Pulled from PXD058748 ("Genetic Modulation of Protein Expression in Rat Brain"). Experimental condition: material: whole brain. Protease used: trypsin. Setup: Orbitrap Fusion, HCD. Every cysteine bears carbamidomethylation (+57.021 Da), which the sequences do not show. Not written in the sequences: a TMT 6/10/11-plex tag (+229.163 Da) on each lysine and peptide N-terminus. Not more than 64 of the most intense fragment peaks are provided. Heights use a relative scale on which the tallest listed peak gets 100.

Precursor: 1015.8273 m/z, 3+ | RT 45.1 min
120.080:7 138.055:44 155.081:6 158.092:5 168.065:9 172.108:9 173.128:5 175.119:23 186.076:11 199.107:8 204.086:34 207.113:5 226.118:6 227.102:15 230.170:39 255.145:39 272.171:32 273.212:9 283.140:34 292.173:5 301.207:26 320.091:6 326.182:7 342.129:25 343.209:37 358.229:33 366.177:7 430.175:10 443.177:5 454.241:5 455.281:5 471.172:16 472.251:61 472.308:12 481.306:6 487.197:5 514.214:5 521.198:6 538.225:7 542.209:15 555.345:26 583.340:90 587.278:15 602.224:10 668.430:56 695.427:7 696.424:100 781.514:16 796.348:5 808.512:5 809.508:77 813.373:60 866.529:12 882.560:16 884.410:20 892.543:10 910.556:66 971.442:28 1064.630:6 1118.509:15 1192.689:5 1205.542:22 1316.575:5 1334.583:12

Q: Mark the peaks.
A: immonium F = 120.080, int. GP = 155.081, y1-NH3 = 158.092, y3^2 = 172.108, y1 = 175.119, int. TP = 199.107, int. PQ = 226.118, int. PE = 227.102, tag ion = 230.170, y2-NH3 = 255.145, y2 = 272.171, a1 = 273.212, int. GPQ = 283.140, b1 = 301.207, int. M(ox)GD = 320.091, y3-NH3 = 326.182, int. PED = 342.129, y3 = 343.209, b2 = 358.229, int. PGQM(ox) = 430.175, y4-H2O = 454.241, b3 = 455.281, int. PEDE = 471.172, y4 = 472.251, int. PGQM(ox)G = 487.197, int. PEDEA = 542.209, a4 = 555.345, b4 = 583.340, y5 = 587.278, int. PGQM(ox)GD = 602.224, a5 = 668.430, b5 = 696.424, a6 = 781.514, y7-NH3 = 796.348, b6 = 809.508, y7 = 813.373, a7 = 882.560, y8 = 884.410, b7-H2O = 892.543, b7 = 910.556, y9 = 971.442, b9 = 1064.630, y10 = 1118.509, b10 = 1192.689, y11 = 1205.542, y12-H2O = 1316.575, y12 = 1334.583

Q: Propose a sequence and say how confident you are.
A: AGPQLLTPGQM(ox)GDSLESFSAPEDEAPR
P(correct): 0.99

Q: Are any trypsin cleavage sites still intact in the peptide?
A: There are none.